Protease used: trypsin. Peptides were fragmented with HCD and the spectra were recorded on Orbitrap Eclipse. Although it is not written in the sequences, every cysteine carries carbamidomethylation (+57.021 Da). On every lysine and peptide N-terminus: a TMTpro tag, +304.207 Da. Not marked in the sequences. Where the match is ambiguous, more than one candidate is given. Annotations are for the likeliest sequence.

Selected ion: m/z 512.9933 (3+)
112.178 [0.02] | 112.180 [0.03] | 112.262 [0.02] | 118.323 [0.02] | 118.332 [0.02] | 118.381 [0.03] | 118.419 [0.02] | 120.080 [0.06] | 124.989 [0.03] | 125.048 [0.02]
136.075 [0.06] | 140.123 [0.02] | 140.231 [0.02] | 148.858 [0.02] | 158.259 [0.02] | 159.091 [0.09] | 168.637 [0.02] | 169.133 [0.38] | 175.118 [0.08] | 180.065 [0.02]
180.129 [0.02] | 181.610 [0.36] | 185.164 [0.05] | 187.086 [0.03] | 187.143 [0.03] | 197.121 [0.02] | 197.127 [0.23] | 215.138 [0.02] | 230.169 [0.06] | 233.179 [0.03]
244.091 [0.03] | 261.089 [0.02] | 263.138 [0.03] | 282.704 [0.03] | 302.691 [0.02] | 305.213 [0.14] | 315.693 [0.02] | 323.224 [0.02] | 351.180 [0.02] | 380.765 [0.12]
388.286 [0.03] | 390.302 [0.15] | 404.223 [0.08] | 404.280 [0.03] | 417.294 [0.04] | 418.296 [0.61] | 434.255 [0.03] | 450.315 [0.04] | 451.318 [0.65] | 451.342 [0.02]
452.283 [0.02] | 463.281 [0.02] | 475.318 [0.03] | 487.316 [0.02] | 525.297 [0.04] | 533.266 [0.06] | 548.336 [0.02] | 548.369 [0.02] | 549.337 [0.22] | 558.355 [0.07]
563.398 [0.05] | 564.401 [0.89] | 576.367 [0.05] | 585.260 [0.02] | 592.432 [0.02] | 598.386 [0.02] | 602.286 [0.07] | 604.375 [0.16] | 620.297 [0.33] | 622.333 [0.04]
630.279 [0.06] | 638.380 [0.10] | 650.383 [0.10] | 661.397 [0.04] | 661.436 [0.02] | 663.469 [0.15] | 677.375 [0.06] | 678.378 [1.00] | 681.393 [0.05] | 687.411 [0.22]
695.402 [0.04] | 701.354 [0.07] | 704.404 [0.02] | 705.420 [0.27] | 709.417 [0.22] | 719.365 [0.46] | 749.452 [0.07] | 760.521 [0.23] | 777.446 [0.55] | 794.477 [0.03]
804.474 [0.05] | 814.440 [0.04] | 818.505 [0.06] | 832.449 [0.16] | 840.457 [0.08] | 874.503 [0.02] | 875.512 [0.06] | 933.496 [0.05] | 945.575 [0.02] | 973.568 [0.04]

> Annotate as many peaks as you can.
* 169.133 = VP-CO internal
* 197.127 = VP internal
* 261.089 = ME internal
* 282.704 = y(2)++
* 305.213 = whole tag
* 380.765 = y(4)++
* 390.302 = a(1)+
* 418.296 = b(1)+
* 451.318 = y(1)+
* 549.337 = b(2)+
* 564.401 = y(2)+
* 650.383 = a(3)+
* 663.469 = y(3)+
* 678.378 = b(3)+
* 749.452 = a(4)+
* 760.521 = y(4)+
* 777.446 = b(4)+
* 874.503 = b(5)+
* 945.575 = a(6)+
* 973.568 = b(6)+

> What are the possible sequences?
1) IMEVPVIK [high]

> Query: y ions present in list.
y1, y2, y3 and y4.

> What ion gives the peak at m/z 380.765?
m/z 380.765 = y(4)++; the last 4 residues (PVIK), charge 2+.

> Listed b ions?
b1, b2, b3, b4, b5 and b6.

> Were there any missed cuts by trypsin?
No missed cleavages.